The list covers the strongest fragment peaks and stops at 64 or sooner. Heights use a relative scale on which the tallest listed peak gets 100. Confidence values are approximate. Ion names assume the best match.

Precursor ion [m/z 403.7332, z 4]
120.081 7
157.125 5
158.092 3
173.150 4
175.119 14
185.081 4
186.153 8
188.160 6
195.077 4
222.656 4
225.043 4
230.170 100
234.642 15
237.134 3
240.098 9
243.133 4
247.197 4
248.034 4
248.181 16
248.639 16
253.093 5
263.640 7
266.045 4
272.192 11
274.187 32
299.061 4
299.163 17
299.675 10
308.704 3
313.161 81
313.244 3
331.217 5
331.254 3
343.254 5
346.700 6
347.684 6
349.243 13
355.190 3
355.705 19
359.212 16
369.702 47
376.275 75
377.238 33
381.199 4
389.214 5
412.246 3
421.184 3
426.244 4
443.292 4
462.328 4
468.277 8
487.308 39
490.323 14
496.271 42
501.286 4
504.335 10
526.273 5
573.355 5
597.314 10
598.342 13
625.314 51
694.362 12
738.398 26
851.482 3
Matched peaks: 230.170 [intact tag], 243.133 [EL internal], 248.639 [b(2)²⁺], 313.161 [b(3)²⁺], 331.217 [a(1)], 359.212 [b(1)], 369.702 [b(4)²⁺], 376.275 [y(1)], 426.244 [b(5)²⁺], 468.277 [a(2)], 487.308 [y(2)-NH3], 496.271 [b(2)], 504.335 [y(2)], 597.314 [a(3)], 625.314 [b(3)], 738.398 [b(4)], 851.482 [b(5)]
Top candidate: (tmt)-EHELLEQQK(tmt)
Assignment confidence: firm
Modified residues: a TMT 6/10/11-plex tag on the N-terminus and a TMT 6/10/11-plex tag on K9
Chemical formula: C65[13C]8H120N16[15N]2O22
Precursor mass error: +0.2 ppm
Intensity explained: 59%
Bonds covered: 7 of 8
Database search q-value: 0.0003
Source protein: Splicing factor 3B subunit 2 (SF3B2, Q13435)
Location: 174-182
Taxon: Homo sapiens
Measured neutral mass: 1610.904 Da
Residues whose order the peaks leave open: E6-Q7

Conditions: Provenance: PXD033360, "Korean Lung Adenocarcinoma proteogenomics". Species: Homo sapiens. Conditions of this sample: material: lung tissue; clinical group: never-smoker lung adenocarcinoma without EGFR or ALK alteration; extract: tryptic peptides, high-pH reversed-phase fraction, global proteome; fraction: 19. Proteolysis: trypsin. Run on Q Exactive, fragmented with HCD.